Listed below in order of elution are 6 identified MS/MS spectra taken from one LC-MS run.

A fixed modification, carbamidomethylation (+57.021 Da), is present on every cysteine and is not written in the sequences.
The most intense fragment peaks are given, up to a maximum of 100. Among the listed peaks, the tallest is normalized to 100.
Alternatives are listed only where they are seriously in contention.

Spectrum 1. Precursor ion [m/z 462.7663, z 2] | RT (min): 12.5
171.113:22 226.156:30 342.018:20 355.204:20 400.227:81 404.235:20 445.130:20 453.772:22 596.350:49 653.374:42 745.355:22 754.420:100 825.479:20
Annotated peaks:
| m/z | ion |
|---|---|
| 400.23 | y(4) |
| 596.35 | y(6) |
| 653.37 | y(7) |
| 754.42 | y(8) |
| 171.11 | b(2) |
Top candidate: VATGPVPGAR
Match probability: 0.90
Precursor neutral mass: 923.518 Da

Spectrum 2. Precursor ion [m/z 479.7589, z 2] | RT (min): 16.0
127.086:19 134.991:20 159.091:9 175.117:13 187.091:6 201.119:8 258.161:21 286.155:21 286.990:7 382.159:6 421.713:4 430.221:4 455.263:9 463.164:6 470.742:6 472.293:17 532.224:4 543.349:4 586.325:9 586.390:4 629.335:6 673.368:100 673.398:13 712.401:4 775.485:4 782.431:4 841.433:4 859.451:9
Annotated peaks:
| m/z | ion |
|---|---|
| 175.12 | y(1) |
| 472.29 | y(4) |
| 586.33 | y(5) |
| 673.37 | y(6) |
| 859.45 | y(7) |
| 430.22 | y(7)^2 |
| 286.16 | b(2) |
| 455.26 | y(4)-NH3 |
| 841.43 | y(7)-H2O |
| 421.71 | y(7)-NH3^2 |
| 258.16 | a(2) |
| 159.09 | Imm-W |
Top candidate: VWSNPTVR
Match probability: 0.99
Precursor neutral mass: 957.503 Da

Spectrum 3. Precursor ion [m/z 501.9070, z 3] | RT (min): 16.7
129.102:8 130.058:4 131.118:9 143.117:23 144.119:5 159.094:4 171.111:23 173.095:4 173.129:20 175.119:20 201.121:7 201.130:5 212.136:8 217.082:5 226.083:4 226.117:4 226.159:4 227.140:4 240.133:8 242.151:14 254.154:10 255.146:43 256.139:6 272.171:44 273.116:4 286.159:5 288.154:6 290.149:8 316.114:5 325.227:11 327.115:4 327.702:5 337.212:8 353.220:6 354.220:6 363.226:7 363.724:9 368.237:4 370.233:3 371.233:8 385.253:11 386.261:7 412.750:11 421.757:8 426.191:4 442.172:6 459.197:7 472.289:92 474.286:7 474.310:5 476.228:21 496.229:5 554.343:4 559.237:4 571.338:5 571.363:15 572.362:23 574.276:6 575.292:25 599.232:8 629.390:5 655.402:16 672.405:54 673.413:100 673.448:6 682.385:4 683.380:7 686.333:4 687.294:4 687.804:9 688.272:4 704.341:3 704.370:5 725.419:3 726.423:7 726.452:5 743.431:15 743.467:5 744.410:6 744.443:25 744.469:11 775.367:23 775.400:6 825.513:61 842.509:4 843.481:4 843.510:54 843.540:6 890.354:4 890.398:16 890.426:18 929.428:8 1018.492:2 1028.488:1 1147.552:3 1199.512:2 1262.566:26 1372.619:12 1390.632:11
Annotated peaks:
| m/z | ion |
|---|---|
| 175.12 | y(1) |
| 290.15 | y(2) |
| 476.23 | y(3) |
| 575.29 | y(4) |
| 288.15 | y(4)^2 |
| 704.34 | y(5) |
| 775.37 | y(6) |
| 890.40 | y(7) |
| 1018.49 | y(8) |
| 1147.55 | y(9) |
| 574.28 | y(9)^2 |
| 1262.57 | y(10) |
| 1390.63 | y(11) |
| 242.15 | b(2) |
| 929.43 | b(8) |
| 1028.49 | b(9) |
| 273.12 | y(2)-NH3 |
| 459.20 | y(3)-NH3 |
| 686.33 | y(5)-H2O |
| 1372.62 | y(11)-H2O |
| 687.29 | y(11)-NH3^2 |
| 496.23 | precursor-NH3^3 |
| 159.09 | Imm-W |
Top candidate: LQDEKDAEVWDR
Match probability: 0.99
Precursor neutral mass: 1502.699 Da

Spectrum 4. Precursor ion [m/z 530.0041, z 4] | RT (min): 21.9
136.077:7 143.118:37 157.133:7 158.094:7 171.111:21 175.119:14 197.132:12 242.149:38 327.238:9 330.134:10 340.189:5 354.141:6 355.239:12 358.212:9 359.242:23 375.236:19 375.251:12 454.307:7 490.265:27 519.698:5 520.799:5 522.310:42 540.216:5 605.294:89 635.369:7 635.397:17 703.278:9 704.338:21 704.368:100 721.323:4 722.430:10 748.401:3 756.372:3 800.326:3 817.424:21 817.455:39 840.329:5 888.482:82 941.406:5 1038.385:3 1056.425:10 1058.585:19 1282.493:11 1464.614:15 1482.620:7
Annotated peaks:
| m/z | ion |
|---|---|
| 175.12 | y(1) |
| 359.24 | y(3) |
| 522.31 | y(4) |
| 635.40 | y(5) |
| 722.43 | y(6) |
| 354.14 | b(3) |
| 1056.43 | b(9) |
| 1282.49 | b(11) |
| 1482.62 | b(13) |
| 158.09 | y(1)-NH3 |
| 721.32 | b(6)-H2O |
| 1038.39 | b(9)-H2O |
| 519.70 | b(9)-H2O^2 |
| 1464.61 | b(13)-H2O |
| 340.19 | int(PEL) |
| 136.08 | Imm-Y |
Top candidate: TDHFTHSDDPELSLYALR
Match probability: 0.90
Precursor neutral mass: 2115.987 Da
Further peaks fit a co-eluting peptide: GLALVDDVTR/2 at m/z 529.80, with b(3) 242.15, y(3) 375.24, b(5) 454.31, y(4) 490.27, y(5) 605.29, y(8) 888.48

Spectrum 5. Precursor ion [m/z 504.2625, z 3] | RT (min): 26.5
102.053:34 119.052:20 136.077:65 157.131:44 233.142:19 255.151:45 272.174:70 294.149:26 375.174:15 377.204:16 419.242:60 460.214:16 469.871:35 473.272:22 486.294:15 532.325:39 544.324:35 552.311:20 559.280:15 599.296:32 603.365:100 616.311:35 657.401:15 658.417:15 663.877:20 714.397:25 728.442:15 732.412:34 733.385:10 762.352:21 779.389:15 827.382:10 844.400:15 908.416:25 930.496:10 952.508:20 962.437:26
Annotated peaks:
| m/z | ion |
|---|---|
| 272.17 | y(2) |
| 419.24 | y(3) |
| 532.33 | y(4) |
| 603.37 | y(5) |
| 732.41 | y(6) |
| 952.51 | y(8) |
| 559.28 | b(5) |
| 616.31 | b(6) |
| 779.39 | b(7) |
| 908.42 | b(8) |
| 255.15 | y(2)-NH3 |
| 714.40 | y(6)-H2O |
| 599.30 | b(6)-NH3 |
| 762.35 | b(7)-NH3 |
| 962.44 | b(9)-NH3 |
| 157.13 | a(2) |
| 375.17 | int(LM[Oxidation]N) |
| 136.08 | Imm-Y |
Top candidate: ALM[Oxidation]NLGYEALFPR
Match probability: 0.99
Precursor neutral mass: 1509.766 Da

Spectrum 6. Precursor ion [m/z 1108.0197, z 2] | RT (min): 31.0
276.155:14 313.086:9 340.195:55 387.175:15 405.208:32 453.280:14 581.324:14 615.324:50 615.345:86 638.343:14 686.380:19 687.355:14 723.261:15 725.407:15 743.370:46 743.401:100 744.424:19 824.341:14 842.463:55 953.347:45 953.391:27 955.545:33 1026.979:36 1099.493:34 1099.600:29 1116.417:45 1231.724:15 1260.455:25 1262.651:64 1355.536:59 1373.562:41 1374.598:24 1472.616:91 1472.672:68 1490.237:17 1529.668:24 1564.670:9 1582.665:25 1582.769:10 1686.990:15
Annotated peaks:
| m/z | ion |
|---|---|
| 276.16 | y(3) |
| 615.35 | y(6) |
| 686.38 | y(7) |
| 743.40 | y(8) |
| 842.46 | y(9) |
| 955.55 | y(10) |
| 1099.60 | y(12) |
| 1262.65 | y(13) |
| 723.26 | b(6) |
| 953.35 | b(8) |
| 1116.42 | b(9) |
| 1373.56 | b(12) |
| 1472.62 | b(13) |
| 1529.67 | b(14) |
| 1355.54 | b(12)-H2O |
| 1582.67 | b(15)-H2O |
| 1099.49 | precursor-NH3^2 |
Top candidate: NYDGSWTEYGSLVGAPIELGS
Match probability: 0.90
Precursor neutral mass: 2214.025 Da

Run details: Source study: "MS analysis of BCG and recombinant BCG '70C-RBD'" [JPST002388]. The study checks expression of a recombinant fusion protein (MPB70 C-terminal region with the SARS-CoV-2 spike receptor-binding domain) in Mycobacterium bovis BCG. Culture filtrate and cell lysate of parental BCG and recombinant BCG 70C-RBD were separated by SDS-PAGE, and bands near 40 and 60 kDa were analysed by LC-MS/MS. Experimental condition: organism: Mycobacterium bovis BCG; medium: Sauton medium; extract: SDS-PAGE gel band, in-gel trypsin digest. Cleaved with trypsin. For these measurements the instrument was TripleTOF 5600.